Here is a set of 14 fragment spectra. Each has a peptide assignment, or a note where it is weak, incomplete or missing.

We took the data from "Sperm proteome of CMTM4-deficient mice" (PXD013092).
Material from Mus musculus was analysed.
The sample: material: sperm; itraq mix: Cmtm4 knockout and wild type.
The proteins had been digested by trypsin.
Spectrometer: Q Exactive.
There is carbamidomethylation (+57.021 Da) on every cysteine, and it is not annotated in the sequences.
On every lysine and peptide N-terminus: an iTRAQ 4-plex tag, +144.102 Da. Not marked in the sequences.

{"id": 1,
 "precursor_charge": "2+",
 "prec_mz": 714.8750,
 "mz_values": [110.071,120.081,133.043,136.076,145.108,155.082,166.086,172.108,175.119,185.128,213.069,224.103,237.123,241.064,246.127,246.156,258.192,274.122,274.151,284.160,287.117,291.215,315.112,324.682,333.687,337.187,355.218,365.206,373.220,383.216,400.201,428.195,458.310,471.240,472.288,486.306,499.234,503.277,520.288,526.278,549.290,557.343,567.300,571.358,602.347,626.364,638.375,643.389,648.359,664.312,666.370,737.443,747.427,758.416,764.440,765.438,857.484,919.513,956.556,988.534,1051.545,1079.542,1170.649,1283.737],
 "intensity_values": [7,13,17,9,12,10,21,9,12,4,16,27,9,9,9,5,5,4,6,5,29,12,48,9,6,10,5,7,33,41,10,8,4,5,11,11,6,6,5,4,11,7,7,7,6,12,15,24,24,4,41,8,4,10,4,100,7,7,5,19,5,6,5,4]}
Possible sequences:
1. THPSVVPGCIAF, 99%
Explained peaks:
y1+ 166.086
y2+ 237.123
y6+ 664.312
b1+ 246.156
b2+ 383.216
b4+ 567.300
b5+ 666.370
b6+ 765.438
b8+ 919.513
b9+ 1079.542
b2-H2O+ 365.206
b4-H2O+ 549.290
b5-H2O+ 648.359
b6-H2O+ 747.427
a2+ 355.218
a5+ 638.375
a6+ 737.443
a9+ 1051.545
int PSV 284.160
int PGC 315.112
int PGCI 428.195
int PGCIA 499.234
immonium H 110.071
immonium F 120.081
immonium C(cam) 133.043
intact tag 145.108

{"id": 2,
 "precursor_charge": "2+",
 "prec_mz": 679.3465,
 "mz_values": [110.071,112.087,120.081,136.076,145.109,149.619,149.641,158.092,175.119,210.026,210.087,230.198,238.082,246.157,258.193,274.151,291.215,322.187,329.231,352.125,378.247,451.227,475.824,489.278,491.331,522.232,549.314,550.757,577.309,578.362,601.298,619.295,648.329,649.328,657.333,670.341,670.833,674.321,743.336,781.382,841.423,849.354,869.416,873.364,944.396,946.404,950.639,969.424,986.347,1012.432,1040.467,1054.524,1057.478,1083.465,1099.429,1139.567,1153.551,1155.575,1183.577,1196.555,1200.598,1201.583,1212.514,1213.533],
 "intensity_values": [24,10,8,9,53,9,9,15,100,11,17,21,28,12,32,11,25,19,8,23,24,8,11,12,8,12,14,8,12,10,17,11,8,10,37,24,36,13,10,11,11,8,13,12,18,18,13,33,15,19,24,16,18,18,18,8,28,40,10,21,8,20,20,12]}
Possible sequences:
1. LAPEYEAAATR plus a sodium ion in place of a proton (+21.982 Da), site not determined, 90%
Explained peaks:
y1+ 175.119
y5+ 489.278
y7+ 781.382
y10++ 550.757
b1+ 258.193
b2+ 329.231
b4+ 577.309
b6+ 869.416
b10+ 1183.577
y1-NH3+ 158.092
y6-NH3+ 601.298
y9-NH3+ 1012.432
y10-NH3+ 1083.465
a1+ 230.198
a4+ 549.314
a6+ 841.423
a10+ 1155.575
prec-H2O++ 670.341
prec-NH3++ 670.833
immonium R-NH3 112.087
immonium Y 136.076
intact tag 145.109

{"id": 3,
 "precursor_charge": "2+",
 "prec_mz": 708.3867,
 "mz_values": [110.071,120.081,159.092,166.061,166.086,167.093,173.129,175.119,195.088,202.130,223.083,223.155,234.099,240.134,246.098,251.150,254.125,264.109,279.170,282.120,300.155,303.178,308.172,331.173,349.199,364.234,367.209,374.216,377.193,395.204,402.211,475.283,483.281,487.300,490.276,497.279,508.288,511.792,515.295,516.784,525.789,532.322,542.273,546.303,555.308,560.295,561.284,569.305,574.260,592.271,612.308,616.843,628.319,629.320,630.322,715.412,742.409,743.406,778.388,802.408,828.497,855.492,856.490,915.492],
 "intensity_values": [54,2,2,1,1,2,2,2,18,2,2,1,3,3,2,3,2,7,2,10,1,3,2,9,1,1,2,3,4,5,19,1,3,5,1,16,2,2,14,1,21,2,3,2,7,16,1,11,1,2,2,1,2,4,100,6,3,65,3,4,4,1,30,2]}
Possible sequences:
1. GEALDLLHGSLF, 99%
Explained peaks:
y1+ 166.086
y2+ 279.170
b1+ 202.130
b2+ 331.173
b3+ 402.211
b4+ 515.295
b5+ 630.322
b6+ 743.406
b7+ 856.490
b8++ 497.279
b9++ 525.789
b10++ 569.305
y5-H2O+ 542.273
b5-H2O+ 612.308
b9-H2O++ 516.784
b10-H2O++ 560.295
b11-H2O++ 616.843
a2+ 303.178
a3+ 374.216
a4+ 487.300
a6+ 715.412
a7+ 828.497
int HG-CO 167.093
int HG 195.088
int LH-CO 223.155
int LH 251.150
int HGS-H2O 264.109
int HGS 282.120
int ALD 300.155
int LHG 308.172
int LLH 364.234
int LHGS 395.204
immonium H 110.071
immonium F 120.081

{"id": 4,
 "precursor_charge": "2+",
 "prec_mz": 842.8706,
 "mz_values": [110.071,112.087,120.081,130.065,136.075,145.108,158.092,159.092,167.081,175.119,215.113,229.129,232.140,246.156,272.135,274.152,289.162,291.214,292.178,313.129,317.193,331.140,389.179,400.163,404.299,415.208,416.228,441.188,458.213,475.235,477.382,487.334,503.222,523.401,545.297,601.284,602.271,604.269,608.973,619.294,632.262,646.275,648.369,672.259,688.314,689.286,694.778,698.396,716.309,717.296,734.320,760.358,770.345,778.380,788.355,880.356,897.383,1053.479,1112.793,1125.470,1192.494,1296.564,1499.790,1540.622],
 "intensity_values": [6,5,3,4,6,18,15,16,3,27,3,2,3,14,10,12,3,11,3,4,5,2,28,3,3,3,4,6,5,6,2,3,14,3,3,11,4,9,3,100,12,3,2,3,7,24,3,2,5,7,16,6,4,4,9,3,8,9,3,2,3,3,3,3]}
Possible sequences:
1. EDNEGVYN[Deamidated]GSWGGR, 99%
Explained peaks:
y1+ 175.119
y2+ 232.140
y3+ 289.162
y6+ 619.294
y7+ 734.320
y8+ 897.383
y10+ 1053.479
y12+ 1296.564
b1+ 274.152
b2+ 389.179
b3+ 503.222
b4+ 632.262
b5+ 689.286
b6+ 788.355
y1-NH3+ 158.092
y2-NH3+ 215.113
y3-NH3+ 272.135
y4-NH3+ 458.213
y6-H2O+ 601.284
y6-NH3+ 602.271
y7-H2O+ 716.309
y7-NH3+ 717.296
y8-NH3+ 880.356
b5-NH3+ 672.259
b6-H2O+ 770.345
b10-H2O+ 1192.494
a1+ 246.156
a4+ 604.269
a6+ 760.358
int GSW-H2O 313.129
int GSW 331.140
immonium R-NH3 112.087
immonium Y 136.075
immonium W 159.092
intact tag 145.108

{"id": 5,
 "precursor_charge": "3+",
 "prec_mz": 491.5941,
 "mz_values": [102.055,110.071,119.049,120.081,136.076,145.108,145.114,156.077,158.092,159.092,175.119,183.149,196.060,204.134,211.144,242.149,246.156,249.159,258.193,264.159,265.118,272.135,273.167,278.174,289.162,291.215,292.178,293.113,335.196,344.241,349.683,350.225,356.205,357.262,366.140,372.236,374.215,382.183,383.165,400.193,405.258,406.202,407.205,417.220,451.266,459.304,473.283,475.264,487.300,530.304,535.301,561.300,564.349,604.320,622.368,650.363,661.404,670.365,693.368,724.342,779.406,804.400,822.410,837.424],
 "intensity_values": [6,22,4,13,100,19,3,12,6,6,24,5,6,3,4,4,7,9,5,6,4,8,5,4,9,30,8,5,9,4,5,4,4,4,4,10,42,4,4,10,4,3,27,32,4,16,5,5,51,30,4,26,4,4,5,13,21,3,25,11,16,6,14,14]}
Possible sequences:
1. TQLYEYLQNR via the M+1 peak, 99%
Explained peaks:
y1+ 175.119
y2+ 289.162
y3+ 417.220
y4+ 530.304
y5+ 693.368
y6+ 822.410
b1+ 246.156
b2+ 374.215
b3+ 487.300
b4+ 650.363
b5+ 779.406
y1-NH3+ 158.092
y2-NH3+ 272.135
y3-NH3+ 400.193
y6-H2O+ 804.400
b2-H2O+ 356.205
a3+ 459.304
a4+ 622.368
int QL 242.149
int YE-CO 265.118
int YE 293.113
immonium E 102.055
immonium Y 136.076
intact tag 145.108

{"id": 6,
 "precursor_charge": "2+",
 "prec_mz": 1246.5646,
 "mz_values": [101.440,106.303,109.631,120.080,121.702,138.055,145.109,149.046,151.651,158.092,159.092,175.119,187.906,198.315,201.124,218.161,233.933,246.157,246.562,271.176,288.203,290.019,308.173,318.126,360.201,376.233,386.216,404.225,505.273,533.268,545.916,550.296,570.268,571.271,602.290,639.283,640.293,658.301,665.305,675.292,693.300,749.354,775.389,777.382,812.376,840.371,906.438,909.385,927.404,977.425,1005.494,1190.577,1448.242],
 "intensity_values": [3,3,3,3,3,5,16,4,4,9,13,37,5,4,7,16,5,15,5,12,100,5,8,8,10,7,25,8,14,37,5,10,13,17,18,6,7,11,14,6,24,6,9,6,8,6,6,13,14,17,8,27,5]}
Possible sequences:
1. TGTECFSASTDGQVMWWDIR via the M+1 peak, 99%
Explained peaks:
y1+ 175.119
y2+ 288.203
y5+ 775.389
y7+ 1005.494
y9+ 1190.577
b1+ 246.157
b3+ 404.225
b4+ 533.268
b5+ 693.300
b6+ 840.371
b7+ 927.404
y1-NH3+ 158.092
y2-NH3+ 271.176
b3-H2O+ 386.216
b5-H2O+ 675.292
b7-H2O+ 909.385
a1+ 218.161
a3+ 376.233
a4+ 505.273
a5+ 665.305
a6+ 812.376
int MW 318.126
immonium F 120.080
immonium W 159.092
intact tag 145.109

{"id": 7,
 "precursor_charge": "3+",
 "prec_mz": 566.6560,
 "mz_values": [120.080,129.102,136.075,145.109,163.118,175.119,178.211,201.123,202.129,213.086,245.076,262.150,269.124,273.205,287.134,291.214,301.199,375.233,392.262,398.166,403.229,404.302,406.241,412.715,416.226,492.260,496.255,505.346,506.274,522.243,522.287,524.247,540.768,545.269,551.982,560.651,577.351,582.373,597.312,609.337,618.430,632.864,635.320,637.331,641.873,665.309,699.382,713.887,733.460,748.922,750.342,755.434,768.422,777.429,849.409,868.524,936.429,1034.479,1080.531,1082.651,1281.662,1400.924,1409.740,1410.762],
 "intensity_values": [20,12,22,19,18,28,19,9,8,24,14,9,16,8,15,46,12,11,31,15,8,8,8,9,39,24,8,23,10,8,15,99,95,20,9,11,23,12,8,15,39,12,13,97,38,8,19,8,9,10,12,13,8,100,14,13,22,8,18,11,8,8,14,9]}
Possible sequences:
1. GVDEATIIDILTK with a sodium ion in place of a proton (+21.982 Da); the site is not settled, 90%
Explained peaks:
y1+ 291.214
y2+ 392.262
y3+ 505.346
y4+ 618.430
y5+ 755.434
y6+ 868.524
y8+ 1082.651
y9++ 577.351
y10++ 641.873
y11++ 699.382
y12++ 748.922
b1+ 202.129
b2+ 301.199
b3+ 416.226
b4+ 545.269
b9+ 1080.531
y2-NH3+ 375.233
y10-H2O++ 632.864
a2+ 273.205
prec-H2O+++ 560.651
intact tag 145.109

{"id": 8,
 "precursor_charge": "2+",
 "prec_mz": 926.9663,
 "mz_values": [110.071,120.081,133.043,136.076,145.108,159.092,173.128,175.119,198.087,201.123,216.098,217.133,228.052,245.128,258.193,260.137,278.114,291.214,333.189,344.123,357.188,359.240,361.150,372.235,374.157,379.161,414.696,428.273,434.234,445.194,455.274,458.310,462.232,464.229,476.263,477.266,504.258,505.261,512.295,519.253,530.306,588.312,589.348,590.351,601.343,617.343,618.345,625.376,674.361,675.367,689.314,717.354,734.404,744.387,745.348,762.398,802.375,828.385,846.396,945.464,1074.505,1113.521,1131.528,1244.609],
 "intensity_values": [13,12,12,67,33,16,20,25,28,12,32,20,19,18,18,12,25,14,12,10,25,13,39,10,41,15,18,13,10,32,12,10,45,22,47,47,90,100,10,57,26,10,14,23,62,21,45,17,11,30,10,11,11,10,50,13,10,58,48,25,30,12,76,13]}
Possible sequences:
1. STEGPETVEGIYNTVL, 99%
Explained peaks:
b2+ 333.189
b3+ 462.232
b4+ 519.253
b6+ 745.348
b7+ 846.396
b8+ 945.464
b9+ 1074.505
b10+ 1131.528
b11+ 1244.609
y7-NH3+ 762.398
b7-H2O+ 828.385
b10-H2O+ 1113.521
a3+ 434.234
a6+ 717.354
int YNT-H2O 361.150
int YNT 379.161
immonium Y 136.076
intact tag 145.108

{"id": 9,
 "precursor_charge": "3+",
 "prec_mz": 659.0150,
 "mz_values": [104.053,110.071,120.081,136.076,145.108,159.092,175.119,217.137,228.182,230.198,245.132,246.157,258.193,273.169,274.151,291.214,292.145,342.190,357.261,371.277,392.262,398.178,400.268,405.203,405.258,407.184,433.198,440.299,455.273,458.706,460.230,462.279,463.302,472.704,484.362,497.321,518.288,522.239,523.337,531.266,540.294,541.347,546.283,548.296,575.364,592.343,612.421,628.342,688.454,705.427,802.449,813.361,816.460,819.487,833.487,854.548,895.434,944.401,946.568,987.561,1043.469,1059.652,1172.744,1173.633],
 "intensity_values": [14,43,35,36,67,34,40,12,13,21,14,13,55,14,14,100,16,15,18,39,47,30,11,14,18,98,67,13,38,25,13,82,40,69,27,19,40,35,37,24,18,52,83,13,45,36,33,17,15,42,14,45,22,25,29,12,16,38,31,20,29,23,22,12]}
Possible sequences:
1. QHSNSN[Deamidated]MVIMLIGNK, 65%
2. QHSN[Deamidated]SNMVIMLIGNK, 30%
Explained peaks (top candidate):
y1+ 291.214
y2+ 405.258
y3+ 462.279
y4+ 575.364
y5+ 688.454
y6+ 819.487
b1+ 273.169
b6+ 813.361
b6++ 407.184
b7+ 944.401
b7++ 472.704
b8+ 1043.469
b8++ 522.239
b6-H2O++ 398.178
immonium M 104.053
immonium H 110.071
intact tag 145.108

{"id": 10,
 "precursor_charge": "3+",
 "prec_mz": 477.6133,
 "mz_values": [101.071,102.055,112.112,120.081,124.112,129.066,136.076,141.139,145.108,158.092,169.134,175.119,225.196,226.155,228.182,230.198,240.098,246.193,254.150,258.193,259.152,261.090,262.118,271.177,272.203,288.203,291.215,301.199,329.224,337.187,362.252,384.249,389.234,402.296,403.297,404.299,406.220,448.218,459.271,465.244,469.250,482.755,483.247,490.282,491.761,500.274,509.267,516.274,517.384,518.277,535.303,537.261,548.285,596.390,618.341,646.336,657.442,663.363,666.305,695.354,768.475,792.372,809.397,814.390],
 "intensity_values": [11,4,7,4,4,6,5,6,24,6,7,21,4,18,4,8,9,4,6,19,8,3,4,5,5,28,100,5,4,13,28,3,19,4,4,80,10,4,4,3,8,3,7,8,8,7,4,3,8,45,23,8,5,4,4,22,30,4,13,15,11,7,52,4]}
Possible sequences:
1. LMEQQGT[Dehydrated]LLK, 90%
Explained peaks:
y1+ 291.215
y2+ 404.299
y3+ 517.384
y5+ 657.442
y5++ 329.224
b1+ 258.193
b2+ 389.234
b3+ 518.277
b4+ 646.336
y6-NH3+ 768.475
y6-H2O++ 384.249
b6-NH3+ 814.390
a1+ 230.198
a3+ 490.282
a4+ 618.341
int GT[Dehydrated]L 254.150
int ME 261.090
immonium Q 101.071
immonium E 102.055
intact tag 145.108

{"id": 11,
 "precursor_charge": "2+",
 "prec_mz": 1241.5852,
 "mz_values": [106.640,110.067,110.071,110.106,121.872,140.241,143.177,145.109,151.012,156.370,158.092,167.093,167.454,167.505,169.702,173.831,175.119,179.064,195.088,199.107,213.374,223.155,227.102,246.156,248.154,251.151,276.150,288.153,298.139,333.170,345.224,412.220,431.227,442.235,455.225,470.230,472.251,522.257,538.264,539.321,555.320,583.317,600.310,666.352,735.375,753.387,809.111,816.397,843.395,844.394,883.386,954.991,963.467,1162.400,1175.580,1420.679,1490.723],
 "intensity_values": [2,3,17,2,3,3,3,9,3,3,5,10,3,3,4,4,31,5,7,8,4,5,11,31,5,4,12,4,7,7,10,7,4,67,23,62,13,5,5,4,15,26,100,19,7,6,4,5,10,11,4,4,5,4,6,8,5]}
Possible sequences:
1. MGHLTCFAGGMFALGADGAPEAR via the M+1 peak, 99%
Explained peaks:
y1+ 175.119
y2+ 246.156
y4+ 472.251
y6+ 600.310
y9+ 843.395
b1+ 276.150
b2+ 333.170
b3+ 470.230
b4+ 583.317
b6+ 844.394
y1-NH3+ 158.092
y4-NH3+ 455.225
b5-H2O+ 666.352
a1+ 248.154
a3+ 442.235
a4+ 555.320
a6+ 816.397
int GH-CO 167.093
int GH 195.088
int PE-CO 199.107
int HL-CO 223.155
int PE 227.102
int HL 251.151
int APE 298.139
immonium H 110.071
intact tag 145.109

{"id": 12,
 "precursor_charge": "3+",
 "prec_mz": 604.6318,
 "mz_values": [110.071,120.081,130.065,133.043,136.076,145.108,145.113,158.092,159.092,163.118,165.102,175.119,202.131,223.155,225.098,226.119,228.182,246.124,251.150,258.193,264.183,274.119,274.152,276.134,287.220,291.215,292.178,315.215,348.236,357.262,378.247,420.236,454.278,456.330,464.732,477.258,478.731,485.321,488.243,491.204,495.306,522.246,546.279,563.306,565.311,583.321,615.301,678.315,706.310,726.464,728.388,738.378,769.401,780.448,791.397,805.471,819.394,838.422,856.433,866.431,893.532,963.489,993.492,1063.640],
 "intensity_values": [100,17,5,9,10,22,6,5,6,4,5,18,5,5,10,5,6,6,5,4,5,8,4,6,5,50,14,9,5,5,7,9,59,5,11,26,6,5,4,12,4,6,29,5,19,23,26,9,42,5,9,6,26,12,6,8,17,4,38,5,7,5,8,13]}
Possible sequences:
1. FQGS[Dehydrated]CLHSWEYK, 90%
Explained peaks:
y1+ 291.215
y2+ 454.278
y3+ 583.321
y4+ 769.401
y5+ 856.433
y6+ 993.492
b1+ 292.178
b2+ 420.236
b3+ 477.258
b4+ 546.279
b5+ 706.310
b6+ 819.394
b7++ 478.731
b8++ 522.246
y3-H2O+ 565.311
y5-H2O+ 838.422
y6-H2O++ 488.243
a1+ 264.183
a5+ 678.315
a6+ 791.397
int LH-CO 223.155
int HS 225.098
int SW-CO 246.124
int LH 251.150
int SW 274.119
immonium H 110.071
immonium F 120.081
immonium C(cam) 133.043
immonium Y 136.076
immonium W 159.092
intact tag 145.108

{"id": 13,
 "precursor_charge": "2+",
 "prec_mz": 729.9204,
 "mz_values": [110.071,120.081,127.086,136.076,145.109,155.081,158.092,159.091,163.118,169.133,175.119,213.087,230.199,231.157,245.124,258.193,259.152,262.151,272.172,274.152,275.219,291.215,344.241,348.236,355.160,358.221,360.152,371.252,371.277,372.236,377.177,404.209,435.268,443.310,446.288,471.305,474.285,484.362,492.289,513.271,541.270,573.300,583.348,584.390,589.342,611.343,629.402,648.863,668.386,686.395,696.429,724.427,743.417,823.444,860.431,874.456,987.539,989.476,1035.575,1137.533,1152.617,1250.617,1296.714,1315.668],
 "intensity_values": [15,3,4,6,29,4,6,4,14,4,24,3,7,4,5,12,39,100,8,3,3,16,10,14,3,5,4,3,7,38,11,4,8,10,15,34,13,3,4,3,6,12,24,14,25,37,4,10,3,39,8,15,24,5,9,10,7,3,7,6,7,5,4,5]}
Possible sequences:
1. NIVLMGPPGSGK via the M+1 peak, 99%
Explained peaks:
y1+ 291.215
y2+ 348.236
y3+ 435.268
y4+ 492.289
y5+ 589.342
y6+ 686.395
y7+ 743.417
y8+ 874.456
y9+ 987.539
b1+ 259.152
b2+ 372.236
b3+ 471.305
b4+ 584.390
y6-H2O+ 668.386
a1+ 231.157
a2+ 344.241
a3+ 443.310
intact tag 145.109

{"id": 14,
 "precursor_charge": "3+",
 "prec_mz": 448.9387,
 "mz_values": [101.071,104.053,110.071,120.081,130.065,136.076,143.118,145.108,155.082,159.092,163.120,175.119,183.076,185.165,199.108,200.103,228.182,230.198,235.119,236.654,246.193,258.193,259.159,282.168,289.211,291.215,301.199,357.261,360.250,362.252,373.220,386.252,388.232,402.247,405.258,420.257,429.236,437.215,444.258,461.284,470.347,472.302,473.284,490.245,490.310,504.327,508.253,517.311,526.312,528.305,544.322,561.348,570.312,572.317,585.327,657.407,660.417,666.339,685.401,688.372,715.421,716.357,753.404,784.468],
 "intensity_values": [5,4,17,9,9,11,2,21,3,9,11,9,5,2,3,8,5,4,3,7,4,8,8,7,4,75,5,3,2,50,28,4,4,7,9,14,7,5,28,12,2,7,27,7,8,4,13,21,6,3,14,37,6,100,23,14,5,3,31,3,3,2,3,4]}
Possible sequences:
1. IN[Deamidated]AQIVAQAK, 99%
Explained peaks:
y1+ 291.215
y2+ 362.252
y3+ 490.310
y4+ 561.348
y5+ 660.417
b1+ 258.193
b2+ 373.220
b3+ 444.258
b4+ 572.317
b5+ 685.401
b6+ 784.468
y3-H2O+ 472.302
y3-NH3+ 473.284
a1+ 230.198
a4+ 544.322
a5+ 657.407
int AQ 200.103
immonium Q 101.071
intact tag 145.108